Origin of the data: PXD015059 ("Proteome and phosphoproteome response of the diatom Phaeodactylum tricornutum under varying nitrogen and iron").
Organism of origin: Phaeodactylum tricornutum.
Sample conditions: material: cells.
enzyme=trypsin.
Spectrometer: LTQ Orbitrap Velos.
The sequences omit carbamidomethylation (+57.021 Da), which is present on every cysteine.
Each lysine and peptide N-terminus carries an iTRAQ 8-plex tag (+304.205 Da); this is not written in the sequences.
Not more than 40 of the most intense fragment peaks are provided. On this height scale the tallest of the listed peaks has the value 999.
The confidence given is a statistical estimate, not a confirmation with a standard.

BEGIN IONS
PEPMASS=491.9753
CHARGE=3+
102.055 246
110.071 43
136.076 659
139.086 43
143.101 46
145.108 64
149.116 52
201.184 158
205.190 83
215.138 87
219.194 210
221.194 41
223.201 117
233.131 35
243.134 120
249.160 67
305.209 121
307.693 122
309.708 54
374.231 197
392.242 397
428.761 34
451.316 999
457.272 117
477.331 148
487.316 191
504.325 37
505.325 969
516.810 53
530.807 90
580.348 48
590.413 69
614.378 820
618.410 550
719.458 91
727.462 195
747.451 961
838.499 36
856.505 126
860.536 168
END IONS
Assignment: LSLELYK (confidence 0.95) or SLLELYK (confidence 0.05)
Mods: only the fixed ones; Elemental formula: C55[13C]14H116N14[15N]2O18; Calculated mass: 1472.9064 Da; Mass error: -1.6 ppm; Matched intensity: 77%; Cleavages seen: 5 of 6; Protein match: Brix domain-containing protein (PTTT1_LOCUS9803, A0A8J9SXY7); Location: 303-309; Residues the ladder does not order: L1-S2
Interpreted peaks (first sequence): y1 = 451.316, y2 = 614.378, y2^2+ = 307.693, y3 = 727.462, y4 = 856.505, b2 = 505.325, b3 = 618.410, b4 = 747.451, b5 = 860.536, y4-H2O = 838.499, b2-H2O = 487.316, a2 = 477.331, a3 = 590.413, a4 = 719.458, internal LE-CO = 215.138, internal LE = 243.134, immonium E = 102.055, immonium Y = 136.076, intact tag = 305.209